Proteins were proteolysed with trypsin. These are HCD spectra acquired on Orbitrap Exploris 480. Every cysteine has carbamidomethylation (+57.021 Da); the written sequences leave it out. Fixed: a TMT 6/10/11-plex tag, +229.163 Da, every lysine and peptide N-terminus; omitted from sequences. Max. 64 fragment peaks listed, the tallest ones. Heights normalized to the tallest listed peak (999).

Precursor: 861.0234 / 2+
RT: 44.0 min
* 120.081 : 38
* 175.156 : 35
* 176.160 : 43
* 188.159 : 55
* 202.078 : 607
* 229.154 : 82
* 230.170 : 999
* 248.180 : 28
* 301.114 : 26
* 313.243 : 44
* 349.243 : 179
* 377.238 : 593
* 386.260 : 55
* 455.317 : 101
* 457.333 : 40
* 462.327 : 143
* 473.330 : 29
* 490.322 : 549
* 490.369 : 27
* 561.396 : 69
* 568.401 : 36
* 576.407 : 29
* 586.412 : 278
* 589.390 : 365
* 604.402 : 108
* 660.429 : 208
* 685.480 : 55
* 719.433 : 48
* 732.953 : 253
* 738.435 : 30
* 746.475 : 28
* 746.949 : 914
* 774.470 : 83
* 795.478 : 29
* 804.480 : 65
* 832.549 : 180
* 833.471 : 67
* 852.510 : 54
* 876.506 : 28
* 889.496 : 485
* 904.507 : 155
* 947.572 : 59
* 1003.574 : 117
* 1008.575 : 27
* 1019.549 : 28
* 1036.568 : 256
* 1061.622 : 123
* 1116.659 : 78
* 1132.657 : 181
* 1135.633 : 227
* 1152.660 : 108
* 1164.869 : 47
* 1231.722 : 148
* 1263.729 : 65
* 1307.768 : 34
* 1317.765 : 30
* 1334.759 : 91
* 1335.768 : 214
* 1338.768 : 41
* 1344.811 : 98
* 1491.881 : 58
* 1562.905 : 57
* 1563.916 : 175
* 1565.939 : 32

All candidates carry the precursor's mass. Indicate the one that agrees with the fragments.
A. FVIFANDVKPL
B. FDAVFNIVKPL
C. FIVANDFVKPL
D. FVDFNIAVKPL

Answer C: FIVANDFVKPL. Ion matches (b and y): 11 for A, 9 for B, 19 for C and 9 for D.

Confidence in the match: 99%
Annotation: {"imm(F)": 120.081, "y2": 229.154, "whole tag": 230.170, "internal AND": 301.114, "a1": 349.243, "b1": 377.238, "internal KP": 455.317, "internal VK": 457.333, "a2": 462.327, "b2": 490.322, "a3": 561.396, "y3-H2O": 568.401, "y3": 586.412, "b3": 589.390, "internal FVK": 604.402, "b4": 660.429, "y4": 685.480, "internal DFVK": 719.433, "b9-NH3(2+)": 738.435, "a5": 746.475, "b9(2+)": 746.949, "b5": 774.470, "b10(2+)": 795.478, "y5": 832.549, "p-NH3(2+)": 852.510, "b6": 889.496, "y6": 947.572, "a7": 1008.575, "b7": 1036.568, "y7": 1061.622, "y8": 1132.657, "b8": 1135.633, "y9": 1231.722, "y10": 1344.811}